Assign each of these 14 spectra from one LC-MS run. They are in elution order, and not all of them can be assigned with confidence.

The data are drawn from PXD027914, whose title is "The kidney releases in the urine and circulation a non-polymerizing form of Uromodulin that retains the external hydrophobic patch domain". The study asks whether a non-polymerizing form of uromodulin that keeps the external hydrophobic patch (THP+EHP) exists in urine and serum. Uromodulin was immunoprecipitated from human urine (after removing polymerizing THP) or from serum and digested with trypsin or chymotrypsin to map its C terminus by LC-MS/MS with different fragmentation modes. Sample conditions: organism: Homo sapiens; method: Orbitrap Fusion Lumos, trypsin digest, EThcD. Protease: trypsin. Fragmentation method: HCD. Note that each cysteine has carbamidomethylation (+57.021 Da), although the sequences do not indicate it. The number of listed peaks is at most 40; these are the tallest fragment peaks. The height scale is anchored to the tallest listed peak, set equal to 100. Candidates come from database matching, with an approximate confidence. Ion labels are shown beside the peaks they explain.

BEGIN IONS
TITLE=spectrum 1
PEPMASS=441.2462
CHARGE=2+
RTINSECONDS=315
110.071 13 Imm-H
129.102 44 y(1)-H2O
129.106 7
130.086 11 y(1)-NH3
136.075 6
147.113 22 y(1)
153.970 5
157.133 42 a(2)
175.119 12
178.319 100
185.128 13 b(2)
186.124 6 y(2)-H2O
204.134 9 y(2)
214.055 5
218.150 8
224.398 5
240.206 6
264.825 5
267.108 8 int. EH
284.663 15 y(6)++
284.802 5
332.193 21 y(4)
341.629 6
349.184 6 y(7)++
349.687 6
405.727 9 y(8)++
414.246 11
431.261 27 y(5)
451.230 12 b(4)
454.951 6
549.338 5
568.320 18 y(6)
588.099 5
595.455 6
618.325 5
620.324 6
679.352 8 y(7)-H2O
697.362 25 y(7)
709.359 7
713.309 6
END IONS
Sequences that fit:
1. ALEHVGAGK | 99%
Monoisotopic mass: 880.4767 Da
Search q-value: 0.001
Observed mass: 880.478 Da
Residues whose order the peaks leave open: G6-A7

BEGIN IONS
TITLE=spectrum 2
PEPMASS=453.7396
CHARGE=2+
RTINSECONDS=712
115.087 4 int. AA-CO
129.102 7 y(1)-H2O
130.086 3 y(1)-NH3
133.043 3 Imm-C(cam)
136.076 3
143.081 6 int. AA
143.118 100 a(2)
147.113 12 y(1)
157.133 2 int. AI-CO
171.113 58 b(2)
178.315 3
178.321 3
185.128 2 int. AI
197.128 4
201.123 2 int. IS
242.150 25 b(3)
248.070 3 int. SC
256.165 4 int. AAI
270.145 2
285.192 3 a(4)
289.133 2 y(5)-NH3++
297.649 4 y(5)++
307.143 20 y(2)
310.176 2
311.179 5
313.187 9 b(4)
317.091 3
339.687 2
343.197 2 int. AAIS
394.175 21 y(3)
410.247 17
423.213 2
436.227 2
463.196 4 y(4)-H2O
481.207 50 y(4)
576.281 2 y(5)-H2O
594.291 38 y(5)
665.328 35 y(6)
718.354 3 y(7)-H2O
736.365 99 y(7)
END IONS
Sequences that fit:
1. AVAAISSCK | 99%
Monoisotopic mass: 905.4641 Da
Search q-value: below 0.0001
Observed mass: 905.465 Da
Residues whose order the peaks leave open: A1-V2

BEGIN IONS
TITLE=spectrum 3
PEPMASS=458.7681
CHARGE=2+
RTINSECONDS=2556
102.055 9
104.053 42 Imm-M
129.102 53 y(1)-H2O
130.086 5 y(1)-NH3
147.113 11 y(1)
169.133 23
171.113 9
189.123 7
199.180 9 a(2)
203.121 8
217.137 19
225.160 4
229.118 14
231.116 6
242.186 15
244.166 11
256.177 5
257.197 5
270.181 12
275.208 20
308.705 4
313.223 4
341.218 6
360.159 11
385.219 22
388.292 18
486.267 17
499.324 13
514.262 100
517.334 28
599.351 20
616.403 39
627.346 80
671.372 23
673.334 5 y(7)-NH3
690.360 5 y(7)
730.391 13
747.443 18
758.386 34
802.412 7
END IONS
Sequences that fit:
1. LLQAMGVGK | 90%
Monoisotopic mass: 915.5212 Da
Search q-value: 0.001
Observed mass: 915.522 Da
Residues whose order the peaks leave open: Q3-G8
Probably co-isolated: RVEELMVELKK (3+, m/z 458.60): b(2) 256.177, y(2) 275.208, b(3) 385.219, y(3) 388.292, b(4) 514.262, y(4) 517.334, y(5) 616.403, b(5) 627.346, y(6) 747.443, b(6) 758.386

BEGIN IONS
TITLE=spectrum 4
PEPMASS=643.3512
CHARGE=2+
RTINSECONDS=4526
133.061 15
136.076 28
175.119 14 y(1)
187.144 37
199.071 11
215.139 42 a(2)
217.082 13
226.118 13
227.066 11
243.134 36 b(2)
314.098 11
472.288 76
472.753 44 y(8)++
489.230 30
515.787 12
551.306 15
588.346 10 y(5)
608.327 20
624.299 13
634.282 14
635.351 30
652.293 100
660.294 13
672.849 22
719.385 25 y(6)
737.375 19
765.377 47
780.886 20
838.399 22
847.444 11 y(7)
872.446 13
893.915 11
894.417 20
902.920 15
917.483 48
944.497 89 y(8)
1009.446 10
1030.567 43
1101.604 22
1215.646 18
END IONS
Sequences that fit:
1. ELVPQMLATQR | 99%
Monoisotopic mass: 1284.6860 Da
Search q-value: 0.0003
Observed mass: 1284.688 Da
Residues whose order the peaks leave open: E1-L2, L7-Q10

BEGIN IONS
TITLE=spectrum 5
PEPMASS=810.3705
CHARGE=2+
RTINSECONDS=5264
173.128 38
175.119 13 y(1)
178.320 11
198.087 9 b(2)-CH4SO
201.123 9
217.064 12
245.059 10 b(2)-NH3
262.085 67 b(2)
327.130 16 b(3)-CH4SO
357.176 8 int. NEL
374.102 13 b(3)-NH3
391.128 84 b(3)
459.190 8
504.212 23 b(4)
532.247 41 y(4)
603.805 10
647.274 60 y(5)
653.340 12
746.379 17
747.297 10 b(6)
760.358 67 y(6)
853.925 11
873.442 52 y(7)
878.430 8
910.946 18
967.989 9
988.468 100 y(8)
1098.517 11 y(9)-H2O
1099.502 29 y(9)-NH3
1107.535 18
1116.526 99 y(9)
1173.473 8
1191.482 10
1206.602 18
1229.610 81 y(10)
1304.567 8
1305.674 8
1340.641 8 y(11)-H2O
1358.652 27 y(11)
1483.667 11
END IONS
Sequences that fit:
1. M(ox)NELQDLLDNNER | 75%
2. M(ox)NELQDLIDNNER | 25%
The I/L forms fit the peaks equally well.
Observed mass: 1618.726 Da

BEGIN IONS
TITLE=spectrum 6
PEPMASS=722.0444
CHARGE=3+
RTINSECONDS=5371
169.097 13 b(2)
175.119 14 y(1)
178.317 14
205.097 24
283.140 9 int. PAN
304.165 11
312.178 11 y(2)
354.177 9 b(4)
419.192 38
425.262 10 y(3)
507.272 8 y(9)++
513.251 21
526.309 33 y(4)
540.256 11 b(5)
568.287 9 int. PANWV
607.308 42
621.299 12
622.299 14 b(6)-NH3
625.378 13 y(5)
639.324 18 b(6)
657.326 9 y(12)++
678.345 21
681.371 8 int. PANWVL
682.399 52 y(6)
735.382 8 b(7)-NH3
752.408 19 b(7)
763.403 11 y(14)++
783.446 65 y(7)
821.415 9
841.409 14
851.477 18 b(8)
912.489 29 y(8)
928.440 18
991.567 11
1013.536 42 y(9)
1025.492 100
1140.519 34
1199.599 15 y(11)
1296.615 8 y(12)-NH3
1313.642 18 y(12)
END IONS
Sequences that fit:
1. APANWVLVNGETETGVTLHR | 99%
Monoisotopic mass: 2163.1073 Da
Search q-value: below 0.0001
Observed mass: 2163.111 Da
Residues whose order the peaks leave open: A1-P2, A3-N4, G10-E11

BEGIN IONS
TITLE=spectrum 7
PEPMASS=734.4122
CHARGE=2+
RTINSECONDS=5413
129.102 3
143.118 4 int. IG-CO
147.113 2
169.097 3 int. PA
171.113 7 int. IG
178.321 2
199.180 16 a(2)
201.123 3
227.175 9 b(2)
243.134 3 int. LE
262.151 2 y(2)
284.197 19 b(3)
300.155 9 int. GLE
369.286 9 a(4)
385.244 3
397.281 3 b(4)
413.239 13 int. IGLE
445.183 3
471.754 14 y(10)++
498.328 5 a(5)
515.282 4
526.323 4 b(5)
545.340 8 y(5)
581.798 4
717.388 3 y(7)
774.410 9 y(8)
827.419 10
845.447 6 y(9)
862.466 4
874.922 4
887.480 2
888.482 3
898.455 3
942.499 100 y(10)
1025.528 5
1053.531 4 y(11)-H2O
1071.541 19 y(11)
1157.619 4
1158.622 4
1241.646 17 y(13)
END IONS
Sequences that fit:
1. LIGLEPAGGDALVSR | 75%
2. LIGLEPAGGDAIVSR | 25%
The I/L forms fit the peaks equally well.
Observed mass: 1466.810 Da

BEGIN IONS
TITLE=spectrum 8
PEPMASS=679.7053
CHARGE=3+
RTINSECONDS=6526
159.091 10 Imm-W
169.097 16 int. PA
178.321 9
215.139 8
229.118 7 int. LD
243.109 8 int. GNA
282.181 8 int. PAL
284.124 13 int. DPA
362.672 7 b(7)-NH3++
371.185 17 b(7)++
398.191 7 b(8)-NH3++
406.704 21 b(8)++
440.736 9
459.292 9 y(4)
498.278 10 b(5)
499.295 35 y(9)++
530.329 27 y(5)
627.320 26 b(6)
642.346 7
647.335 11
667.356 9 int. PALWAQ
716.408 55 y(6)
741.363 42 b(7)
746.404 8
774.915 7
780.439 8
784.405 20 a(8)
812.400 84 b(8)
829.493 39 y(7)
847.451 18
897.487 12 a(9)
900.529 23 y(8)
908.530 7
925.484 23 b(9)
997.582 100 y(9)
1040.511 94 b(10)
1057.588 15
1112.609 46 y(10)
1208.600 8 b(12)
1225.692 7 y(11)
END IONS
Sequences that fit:
1. VRGNAENALDPALWAQLAK | 90%
Monoisotopic mass: 2036.0803 Da
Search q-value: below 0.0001
Observed mass: 2036.094 Da
Residues whose order the peaks leave open: V1-A5, Q16-K19

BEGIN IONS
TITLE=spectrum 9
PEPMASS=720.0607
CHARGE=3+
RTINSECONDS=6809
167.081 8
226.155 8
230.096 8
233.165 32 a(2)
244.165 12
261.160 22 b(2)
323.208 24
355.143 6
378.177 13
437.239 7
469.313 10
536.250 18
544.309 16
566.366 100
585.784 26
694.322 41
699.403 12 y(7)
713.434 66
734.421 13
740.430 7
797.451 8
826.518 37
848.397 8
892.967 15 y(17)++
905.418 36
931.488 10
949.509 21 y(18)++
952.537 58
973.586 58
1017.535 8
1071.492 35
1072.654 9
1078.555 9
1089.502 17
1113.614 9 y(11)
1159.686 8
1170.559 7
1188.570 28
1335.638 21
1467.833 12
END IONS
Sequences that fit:
1. LFLGEEEVKAETLGPVLDAK | 60%
Observed mass: 2157.160 Da

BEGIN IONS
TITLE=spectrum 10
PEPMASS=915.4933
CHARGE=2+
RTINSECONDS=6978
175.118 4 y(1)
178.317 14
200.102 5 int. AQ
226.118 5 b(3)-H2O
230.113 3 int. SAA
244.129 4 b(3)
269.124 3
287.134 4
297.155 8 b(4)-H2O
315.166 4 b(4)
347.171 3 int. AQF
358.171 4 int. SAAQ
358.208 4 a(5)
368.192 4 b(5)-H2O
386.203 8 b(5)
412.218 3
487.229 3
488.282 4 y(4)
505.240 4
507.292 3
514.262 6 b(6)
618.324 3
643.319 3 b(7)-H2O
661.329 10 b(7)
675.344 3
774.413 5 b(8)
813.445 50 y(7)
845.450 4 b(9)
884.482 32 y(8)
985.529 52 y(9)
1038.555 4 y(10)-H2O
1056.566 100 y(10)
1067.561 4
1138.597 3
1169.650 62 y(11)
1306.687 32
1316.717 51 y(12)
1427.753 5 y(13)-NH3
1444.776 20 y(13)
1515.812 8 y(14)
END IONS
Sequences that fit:
1. GVSAAQFIATAPVEEIAR | 99%
Monoisotopic mass: 1828.9683 Da
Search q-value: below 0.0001
Observed mass: 1828.972 Da
Residues whose order the peaks leave open: G1-S3, P12-E14, E15-A17

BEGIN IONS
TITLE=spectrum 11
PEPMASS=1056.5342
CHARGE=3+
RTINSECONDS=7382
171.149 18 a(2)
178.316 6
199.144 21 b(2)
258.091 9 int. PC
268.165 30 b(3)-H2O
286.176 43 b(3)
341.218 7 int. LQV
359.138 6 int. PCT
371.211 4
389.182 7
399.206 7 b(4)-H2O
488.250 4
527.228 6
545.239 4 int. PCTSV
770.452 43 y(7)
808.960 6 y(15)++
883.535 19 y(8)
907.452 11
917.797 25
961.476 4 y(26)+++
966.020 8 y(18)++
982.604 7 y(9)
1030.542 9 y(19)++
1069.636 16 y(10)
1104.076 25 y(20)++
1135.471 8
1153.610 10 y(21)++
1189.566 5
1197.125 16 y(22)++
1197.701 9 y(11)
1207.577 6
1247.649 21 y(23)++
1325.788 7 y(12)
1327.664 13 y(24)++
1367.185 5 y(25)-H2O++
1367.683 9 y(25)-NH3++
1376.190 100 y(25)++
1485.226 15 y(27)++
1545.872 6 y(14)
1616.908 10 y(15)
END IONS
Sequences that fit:
1. VVSMPCTSVFEAQDAGYKQSVLPLQVSAR | 90%
2. VVSMPCTSVFDAQEAGYKQSVLPLQVSAR | 10%
Another sequence also explains some of the peaks.
Monoisotopic mass: 3166.5791 Da
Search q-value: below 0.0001
Observed mass: 3166.581 Da
Residues whose order the peaks leave open: A12-D14, G16-Y17, P23-R29

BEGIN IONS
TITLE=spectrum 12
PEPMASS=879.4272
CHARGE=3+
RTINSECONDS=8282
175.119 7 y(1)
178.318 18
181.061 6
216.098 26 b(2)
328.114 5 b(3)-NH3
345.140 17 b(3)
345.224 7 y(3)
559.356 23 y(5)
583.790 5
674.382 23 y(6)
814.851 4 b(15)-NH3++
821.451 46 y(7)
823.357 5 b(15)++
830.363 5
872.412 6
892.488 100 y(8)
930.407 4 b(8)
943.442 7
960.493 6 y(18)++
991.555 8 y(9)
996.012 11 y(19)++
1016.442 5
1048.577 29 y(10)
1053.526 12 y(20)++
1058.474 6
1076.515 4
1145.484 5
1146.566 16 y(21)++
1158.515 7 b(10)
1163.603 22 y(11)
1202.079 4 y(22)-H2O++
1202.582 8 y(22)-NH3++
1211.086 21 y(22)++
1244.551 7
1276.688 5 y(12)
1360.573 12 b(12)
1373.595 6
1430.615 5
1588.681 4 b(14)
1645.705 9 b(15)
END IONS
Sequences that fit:
1. SQEWDAGRLDSDLDGVAFDTLAVR | 99%
Monoisotopic mass: 2635.2514 Da
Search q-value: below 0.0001
Observed mass: 2635.260 Da
Residues whose order the peaks leave open: S1-Q2, G7-R8, L9-D10, S11-D12, T20-L21, A22-V23

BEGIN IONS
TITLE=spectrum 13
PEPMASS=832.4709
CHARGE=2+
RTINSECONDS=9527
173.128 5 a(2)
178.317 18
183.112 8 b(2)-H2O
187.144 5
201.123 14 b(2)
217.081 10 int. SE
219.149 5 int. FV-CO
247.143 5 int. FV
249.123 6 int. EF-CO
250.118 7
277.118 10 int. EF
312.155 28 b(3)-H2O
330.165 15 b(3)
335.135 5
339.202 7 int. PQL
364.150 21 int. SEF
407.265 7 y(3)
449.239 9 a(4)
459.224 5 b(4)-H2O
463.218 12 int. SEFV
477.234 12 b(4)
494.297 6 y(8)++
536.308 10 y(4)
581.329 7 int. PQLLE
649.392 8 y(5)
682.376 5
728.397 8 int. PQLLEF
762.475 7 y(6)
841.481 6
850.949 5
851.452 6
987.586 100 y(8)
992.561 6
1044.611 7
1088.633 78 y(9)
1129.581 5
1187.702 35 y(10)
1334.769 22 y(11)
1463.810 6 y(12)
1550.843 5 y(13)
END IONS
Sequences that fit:
1. ISEFVTPQLLEFLK | 99%
Monoisotopic mass: 1662.9233 Da
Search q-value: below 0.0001
Observed mass: 1662.927 Da
Residues whose order the peaks leave open: P7-Q8, F12-K14

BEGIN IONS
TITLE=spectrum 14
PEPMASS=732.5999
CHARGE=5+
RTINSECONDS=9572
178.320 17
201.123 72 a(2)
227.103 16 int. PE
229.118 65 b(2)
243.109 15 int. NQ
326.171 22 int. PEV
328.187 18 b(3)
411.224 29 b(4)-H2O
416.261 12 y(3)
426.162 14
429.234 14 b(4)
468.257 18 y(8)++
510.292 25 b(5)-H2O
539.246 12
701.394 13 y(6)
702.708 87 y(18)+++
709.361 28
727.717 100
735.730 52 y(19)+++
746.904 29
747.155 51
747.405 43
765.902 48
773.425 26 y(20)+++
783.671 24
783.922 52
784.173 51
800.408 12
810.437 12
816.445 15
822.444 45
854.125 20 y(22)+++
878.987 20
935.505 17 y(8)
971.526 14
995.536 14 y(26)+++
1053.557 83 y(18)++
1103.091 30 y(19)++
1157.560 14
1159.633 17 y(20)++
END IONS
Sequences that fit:
1. DLVTVFPEVVNQIVPFTLRPDESKPHGIDIQR | 90%
Monoisotopic mass: 3657.9519 Da
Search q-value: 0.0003
Observed mass: 3657.963 Da
Residues whose order the peaks leave open: D1-L2, V5-F6, P7-V10, N11-Q12, P15-K24, P25-H26, G27-D29, I30-R32